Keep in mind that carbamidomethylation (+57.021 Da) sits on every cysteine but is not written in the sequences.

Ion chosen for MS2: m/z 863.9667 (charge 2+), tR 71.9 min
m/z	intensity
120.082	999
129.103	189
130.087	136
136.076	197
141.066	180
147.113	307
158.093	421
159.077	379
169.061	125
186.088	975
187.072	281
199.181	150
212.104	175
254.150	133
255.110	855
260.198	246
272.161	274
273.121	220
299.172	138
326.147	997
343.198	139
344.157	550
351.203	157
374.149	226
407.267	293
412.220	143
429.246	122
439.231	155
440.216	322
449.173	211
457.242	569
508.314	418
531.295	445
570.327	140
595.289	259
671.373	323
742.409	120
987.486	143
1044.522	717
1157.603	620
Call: NASALIIGGGMAYTFLK
Est. probability: 99%
Other possibilities: -
PTMs: none | Monoisotopic mass: 1725.9124 Da | Explained intensity: 83% | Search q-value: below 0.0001 | Protein match: Phosphoglycerate kinase (pgk, A0A0B7GTT2) | Order not shown by the fragments: N1-A2, G8-M11
Labelled peaks: 120.082 immonium F, 129.103 y1-H2O, 130.087 y1-NH3, 136.076 immonium Y, 141.066 AS-H2O internal, 147.113 y1, 158.093 a2, 159.077 AS internal, 169.061 b2-NH3, 186.088 b2, 254.150 SAL-H2O internal, 255.110 b3-H2O, 260.198 y2, 272.161 SAL internal, 273.121 b3, 326.147 b4-H2O, 343.198 ASAL internal, 344.157 b4, 407.267 y3, 429.246 a5, 439.231 b5-H2O, 440.216 b5-NH3, 457.242 b5, 508.314 y4, 570.327 b6, 671.373 y5, 742.409 y6, 1044.522 y10, 1157.603 y11

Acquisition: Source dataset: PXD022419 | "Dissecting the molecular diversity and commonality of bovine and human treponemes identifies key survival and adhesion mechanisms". Recorded for this sample: material: cell pellet. The proteins were cleaved with trypsin. Measured on Q Exactive.